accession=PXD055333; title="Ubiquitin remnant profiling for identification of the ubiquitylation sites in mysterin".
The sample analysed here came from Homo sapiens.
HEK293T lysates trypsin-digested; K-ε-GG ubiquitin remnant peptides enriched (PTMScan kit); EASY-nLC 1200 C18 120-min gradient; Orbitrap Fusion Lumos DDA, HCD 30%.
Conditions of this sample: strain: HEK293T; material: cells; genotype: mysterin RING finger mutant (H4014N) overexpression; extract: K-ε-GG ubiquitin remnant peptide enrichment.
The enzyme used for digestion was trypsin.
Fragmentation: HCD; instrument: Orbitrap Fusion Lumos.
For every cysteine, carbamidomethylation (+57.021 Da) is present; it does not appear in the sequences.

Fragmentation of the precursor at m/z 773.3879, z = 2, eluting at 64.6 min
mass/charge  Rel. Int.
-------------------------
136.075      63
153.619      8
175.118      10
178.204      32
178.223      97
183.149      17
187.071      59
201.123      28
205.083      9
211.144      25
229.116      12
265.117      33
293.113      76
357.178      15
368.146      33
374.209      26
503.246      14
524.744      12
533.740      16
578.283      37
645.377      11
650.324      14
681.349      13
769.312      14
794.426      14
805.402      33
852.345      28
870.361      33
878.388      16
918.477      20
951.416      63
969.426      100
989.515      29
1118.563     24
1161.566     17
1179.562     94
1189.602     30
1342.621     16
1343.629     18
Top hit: DLQAEALCK[GG]LDR, 99%
PTMs: a diglycine remnant of ubiquitin on K9 | Formula: C63H108N20O23S | Calculated mass: 1544.7617 Da | Share of listed intensity explained: 19% | Backbone bonds with an ion: 8 of 11 | Organism: Homo sapiens | Precursor neutral mass: 1544.761 Da | Order taken from the database: D1-L2, K9-D11
Ions assigned:
* 175.12 = y1
* 201.12 = a2
* 229.12 = b2
* 357.18 = b3
* 645.38 = y4
* 650.32 = y10-H2O++
* 805.40 = y5
* 918.48 = y6
* 989.52 = y7
* 1118.56 = y8
* 1189.60 = y9